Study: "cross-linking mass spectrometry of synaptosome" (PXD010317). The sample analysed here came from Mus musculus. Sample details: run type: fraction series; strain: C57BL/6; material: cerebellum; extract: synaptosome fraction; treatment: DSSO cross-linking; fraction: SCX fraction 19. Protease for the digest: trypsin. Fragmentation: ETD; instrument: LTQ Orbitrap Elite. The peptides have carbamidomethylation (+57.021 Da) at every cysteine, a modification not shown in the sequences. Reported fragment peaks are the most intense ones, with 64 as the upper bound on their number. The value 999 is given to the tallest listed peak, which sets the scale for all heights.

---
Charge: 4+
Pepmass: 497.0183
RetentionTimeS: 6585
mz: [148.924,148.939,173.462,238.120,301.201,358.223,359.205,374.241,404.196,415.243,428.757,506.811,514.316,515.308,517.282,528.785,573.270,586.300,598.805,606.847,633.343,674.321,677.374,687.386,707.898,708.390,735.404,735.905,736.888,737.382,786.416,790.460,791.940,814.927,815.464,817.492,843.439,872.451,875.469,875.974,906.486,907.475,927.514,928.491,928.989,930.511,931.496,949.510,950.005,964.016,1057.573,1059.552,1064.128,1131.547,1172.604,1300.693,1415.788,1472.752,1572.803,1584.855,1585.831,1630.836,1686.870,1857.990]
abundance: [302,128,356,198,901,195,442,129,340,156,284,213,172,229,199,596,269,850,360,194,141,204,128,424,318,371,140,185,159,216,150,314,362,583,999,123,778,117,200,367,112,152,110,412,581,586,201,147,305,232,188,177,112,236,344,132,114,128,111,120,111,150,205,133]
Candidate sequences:
1. AEWLAVKDEHLYVGGLGK (prob. 99%)
PTMs: none | Molecular formula: C92H141N23O26 | Theoretical neutral mass: 1984.0418 Da | Bonds covered: 14 of 17 | Precursor neutral mass: 1984.044 Da
Ions assigned:
- 815.464: c7
- 301.201: z3
- 586.300: z11++
- 843.439: c15++
- 528.785: z10++
- 930.511: c8
- 814.927: c14++
- 928.989: c17++ 13C
- 687.386: c6
- 928.491: c17++
- 791.940: z15++
- 598.805: c10++
- 1172.604: z11+H
- 404.196: c3
- 790.460: z8
- 950.005: z17++ 13C
- 517.282: c4
- 358.223: z4
- 1057.573: z10+H
- 735.905: z14++ 13C
- 1059.552: c9
- 514.316: z6
- 736.888: c12++
- 415.243: z5
- 786.416: c13++
- 949.510: z17++
- 633.343: z17+++
- 735.404: z14++
- 1300.693: z12+H
- 374.241: y4
- 1472.752: c12
- 677.374: z7
- 927.514: z9